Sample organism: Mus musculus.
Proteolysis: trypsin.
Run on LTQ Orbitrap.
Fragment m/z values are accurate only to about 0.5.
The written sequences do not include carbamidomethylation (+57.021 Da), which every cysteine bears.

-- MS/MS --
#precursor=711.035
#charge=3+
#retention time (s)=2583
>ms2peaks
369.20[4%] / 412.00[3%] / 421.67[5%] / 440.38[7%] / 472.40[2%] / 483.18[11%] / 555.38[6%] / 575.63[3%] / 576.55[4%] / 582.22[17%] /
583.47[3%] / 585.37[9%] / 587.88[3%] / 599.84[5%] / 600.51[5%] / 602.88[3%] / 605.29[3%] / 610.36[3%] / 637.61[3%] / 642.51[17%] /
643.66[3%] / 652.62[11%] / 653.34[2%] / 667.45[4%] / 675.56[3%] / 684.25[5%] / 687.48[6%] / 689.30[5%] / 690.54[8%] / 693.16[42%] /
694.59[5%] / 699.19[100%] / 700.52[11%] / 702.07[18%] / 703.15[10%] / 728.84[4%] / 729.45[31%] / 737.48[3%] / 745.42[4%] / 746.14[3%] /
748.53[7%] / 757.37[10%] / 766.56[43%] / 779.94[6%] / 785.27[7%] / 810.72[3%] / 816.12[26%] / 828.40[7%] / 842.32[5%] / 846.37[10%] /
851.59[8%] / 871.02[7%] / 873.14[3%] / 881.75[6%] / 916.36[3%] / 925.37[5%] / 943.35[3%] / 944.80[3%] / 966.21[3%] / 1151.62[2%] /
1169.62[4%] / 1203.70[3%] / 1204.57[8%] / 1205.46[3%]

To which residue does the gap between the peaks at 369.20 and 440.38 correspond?
Between the peaks lies a gap of 71.18, matching alanine (A), for which the residue mass is 71.04.

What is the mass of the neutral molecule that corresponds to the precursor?
Taking the proton mass 1.00728 off the m/z and then multiplying by 3 gives 2130.083 Da.

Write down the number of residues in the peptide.
Residue count: 20.

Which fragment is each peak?
369.20 y3, 440.38 y4, 483.18 b5-H2O, 555.38 y5, 582.22 b6-H2O, 585.37 y11 2+, 600.51 b6, 642.51 y6, 643.66 y6 M+1, 652.62 y12 2+, 693.16 b13-H2O 2+, 702.07 b13 2+, 729.45 y7, 766.56 y14 2+, 816.12 y15 2+, 828.40 b8, 846.37 b16 2+, 851.59 y16 2+, 966.21 y18 2+, 1169.62 y11

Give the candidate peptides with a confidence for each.
EATQAVLDK[Label:13C(6)]PETLSSDASTR[Label:13C(6)] (near certain, 99%)

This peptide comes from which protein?
Very long-chain specific acyl-CoA dehydrogenase, mitochondrial (Acadvl, P50544), residues 44 to 63.

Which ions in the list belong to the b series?
b6, b8, b13 and b16.

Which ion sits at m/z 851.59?
The peak at m/z 851.59 comes from y16 2+, that is, the last 16 residues (AVLDKPETLSSDASTR), charge 2+.

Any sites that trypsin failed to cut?
Zero.